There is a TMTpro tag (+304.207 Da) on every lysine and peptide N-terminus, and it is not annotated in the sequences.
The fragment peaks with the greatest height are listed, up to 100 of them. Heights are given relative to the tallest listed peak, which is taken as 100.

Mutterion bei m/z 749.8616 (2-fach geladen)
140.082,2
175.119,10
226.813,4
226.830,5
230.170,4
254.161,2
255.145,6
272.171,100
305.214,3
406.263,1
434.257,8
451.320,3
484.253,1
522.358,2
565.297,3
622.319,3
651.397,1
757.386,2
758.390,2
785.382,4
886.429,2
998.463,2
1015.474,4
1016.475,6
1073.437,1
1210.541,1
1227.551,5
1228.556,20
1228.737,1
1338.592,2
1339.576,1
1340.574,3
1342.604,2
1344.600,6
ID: EMGYTEPDPR (prob. 99%)
Modified residues: only the fixed ones | Formula: C58[13C]7H100N14[15N]2O22S | Monoisotopic mass: 1497.7094 Da | Mass error: -0.5 ppm | Share of listed intensity explained: 69% | Bonds covered: 8 of 9
Identified fragments: 272.171 [y2], 175.119 [y1], 434.257 [b1], 255.145 [y2-NH3], 1227.551 [b8], 1015.474 [b6], 785.382 [b4], 622.319 [b3], 565.297 [b2], 305.214 [tag ion], 886.429 [b5], 254.161 [y2-H2O], 757.386 [a4], 484.253 [y4], 406.263 [a1]

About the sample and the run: Protein digestion was performed with trypsin. Measured on Orbitrap Fusion Lumos.